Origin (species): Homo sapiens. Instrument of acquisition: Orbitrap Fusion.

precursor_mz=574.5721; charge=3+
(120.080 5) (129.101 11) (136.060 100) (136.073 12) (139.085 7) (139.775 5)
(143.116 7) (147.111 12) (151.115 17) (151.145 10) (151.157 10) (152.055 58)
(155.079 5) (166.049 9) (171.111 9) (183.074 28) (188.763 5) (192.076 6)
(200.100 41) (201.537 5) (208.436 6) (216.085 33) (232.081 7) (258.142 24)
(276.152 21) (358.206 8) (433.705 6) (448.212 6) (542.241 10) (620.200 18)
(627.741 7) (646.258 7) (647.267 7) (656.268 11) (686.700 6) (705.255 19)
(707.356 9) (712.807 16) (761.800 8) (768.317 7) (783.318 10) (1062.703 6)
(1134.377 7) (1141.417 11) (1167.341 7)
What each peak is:
147.111  y1 +K
276.152  y2 +E
620.200  y10 2+
705.255  y12 2+ +GI
761.800  y13 2+ +L
200.100  b2 +AQ
129.101  y1-H2O
258.142  y2-H2O
216.085  y4-NH3 2+
646.258  y6-H3PO4
783.318  y7-H3PO4
1141.417  y10-H3PO4
656.268  y12-H3PO4 2+
712.807  y13-H3PO4 2+
183.074  b2-NH3
143.116  internal LG-CO
171.111  internal LG
Putative IDs:
* AQLGINEDHS[Phospho]EGDEK | confident
Modified residues: phosphorylation on S10
Elemental formula: C66H105N20O32P
Theoretical neutral mass: 1720.6941 Da
Matched intensity: 45%
Backbone bonds with an ion: 5 of 14
Residues the ladder does not order: A1-Q2, G4-I5, N6-D13